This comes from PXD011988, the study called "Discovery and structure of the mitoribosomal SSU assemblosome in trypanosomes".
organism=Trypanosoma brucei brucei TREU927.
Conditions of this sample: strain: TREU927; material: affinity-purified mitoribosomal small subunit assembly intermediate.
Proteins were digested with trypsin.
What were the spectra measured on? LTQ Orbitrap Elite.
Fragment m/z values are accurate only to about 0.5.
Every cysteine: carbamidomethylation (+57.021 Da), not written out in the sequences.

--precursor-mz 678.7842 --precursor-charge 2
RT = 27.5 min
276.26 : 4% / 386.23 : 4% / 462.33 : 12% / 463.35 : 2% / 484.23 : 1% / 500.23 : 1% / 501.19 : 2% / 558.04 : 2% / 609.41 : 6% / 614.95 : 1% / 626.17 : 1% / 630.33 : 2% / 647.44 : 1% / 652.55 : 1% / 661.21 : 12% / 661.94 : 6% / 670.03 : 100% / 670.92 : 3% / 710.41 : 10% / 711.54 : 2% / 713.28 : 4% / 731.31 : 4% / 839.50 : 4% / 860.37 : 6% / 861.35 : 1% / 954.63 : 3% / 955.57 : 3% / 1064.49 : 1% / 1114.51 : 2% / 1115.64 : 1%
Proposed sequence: QNCDETFWTR
Reliability: 0.99
Other candidates: none found
Formula: C57H81N17O20S; Precursor error: -1.9 ppm; Share of listed intensity explained: 80%; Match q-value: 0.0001; Protein match: Mitochondrial RNA binding complex 1 subunit (Tb10.70.7960, Q38CK0); Protein positions: 95-104; Taxon: Trypanosoma brucei; Precursor neutral mass: 1355.554 Da
Ions assigned: y_2 at 276.26; b_3-NH3 at 386.23; y_3 at 462.33; y_3 iso1 at 463.35; b_4-H2O at 500.23; b_4-NH3 at 501.19; y_8 2+ at 558.04; y_4 at 609.41; b_5-NH3 at 630.33; precursor-H2O 2+ at 670.03; y_5 at 710.41; y_5 iso1 at 711.54; b_6-NH3 at 731.31; y_6 at 839.50; y_7 at 954.63; b_8-NH3 at 1064.49; y_8 at 1114.51; y_8 iso1 at 1115.64